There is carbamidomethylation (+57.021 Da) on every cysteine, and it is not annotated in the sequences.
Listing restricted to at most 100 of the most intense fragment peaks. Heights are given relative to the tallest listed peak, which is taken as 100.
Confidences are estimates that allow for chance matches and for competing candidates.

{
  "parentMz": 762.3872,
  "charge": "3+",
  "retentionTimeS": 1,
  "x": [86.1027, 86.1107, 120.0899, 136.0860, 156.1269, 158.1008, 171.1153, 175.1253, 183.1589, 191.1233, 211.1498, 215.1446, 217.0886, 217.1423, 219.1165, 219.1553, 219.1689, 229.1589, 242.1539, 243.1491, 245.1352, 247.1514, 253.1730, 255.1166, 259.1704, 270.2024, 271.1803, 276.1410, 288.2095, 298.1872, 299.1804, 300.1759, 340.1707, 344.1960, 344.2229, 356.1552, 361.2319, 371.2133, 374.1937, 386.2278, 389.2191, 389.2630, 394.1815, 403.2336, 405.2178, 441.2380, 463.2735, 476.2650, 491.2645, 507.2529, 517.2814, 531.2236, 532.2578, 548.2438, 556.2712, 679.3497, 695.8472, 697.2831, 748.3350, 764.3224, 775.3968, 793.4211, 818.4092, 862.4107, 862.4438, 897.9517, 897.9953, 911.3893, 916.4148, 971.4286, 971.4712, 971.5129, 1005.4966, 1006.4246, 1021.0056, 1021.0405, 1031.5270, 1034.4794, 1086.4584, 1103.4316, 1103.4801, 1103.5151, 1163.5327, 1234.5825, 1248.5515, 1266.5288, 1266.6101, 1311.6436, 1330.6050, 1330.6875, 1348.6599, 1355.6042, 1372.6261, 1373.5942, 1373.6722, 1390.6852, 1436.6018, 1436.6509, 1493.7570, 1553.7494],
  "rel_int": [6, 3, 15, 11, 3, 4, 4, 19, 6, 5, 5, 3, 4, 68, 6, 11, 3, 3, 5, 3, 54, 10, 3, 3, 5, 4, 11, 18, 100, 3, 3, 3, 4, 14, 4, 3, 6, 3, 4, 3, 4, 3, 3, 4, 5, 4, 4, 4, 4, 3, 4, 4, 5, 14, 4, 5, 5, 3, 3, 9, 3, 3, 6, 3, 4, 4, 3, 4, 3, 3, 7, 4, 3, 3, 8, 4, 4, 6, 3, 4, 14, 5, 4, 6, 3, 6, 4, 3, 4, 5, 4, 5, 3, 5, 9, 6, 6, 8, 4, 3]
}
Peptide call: PFVFAGLYPIETDRFEDLR
Match probability: 0.99
Elemental formula: C108H157N25O30 | Error: -5.7 ppm | Bonds covered: 11 of 18 | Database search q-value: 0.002 | From protein: Elongation factor 4 (lepA, O25122) | Position in protein: 299-317
Assigned peaks: y1 175.1253; int(AGL) 242.1539; b2 245.1352; y2-NH3 271.1803; y2 288.2095; y5^2 340.1707; b3 344.1960; int(FAGL) 389.2191; y3 403.2336; int(AGLY) 405.2178; int(PIET) 441.2380; a4 463.2735; b4 491.2645; y4 532.2578; int(DRFE) 548.2438; y5 679.3497; y11^2 695.8472; y6-NH3 818.4092; y14^2 862.4438; y15^2 897.9517; y16^2 971.4712; y17^2 1021.0405; y8-NH3 1034.4794; y9-NH3 1163.5327; y11-NH3 1373.6722; y11 1390.6852; y12 1553.7494

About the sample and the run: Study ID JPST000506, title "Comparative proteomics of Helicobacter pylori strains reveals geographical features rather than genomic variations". The proteins underwent trypsin digestion.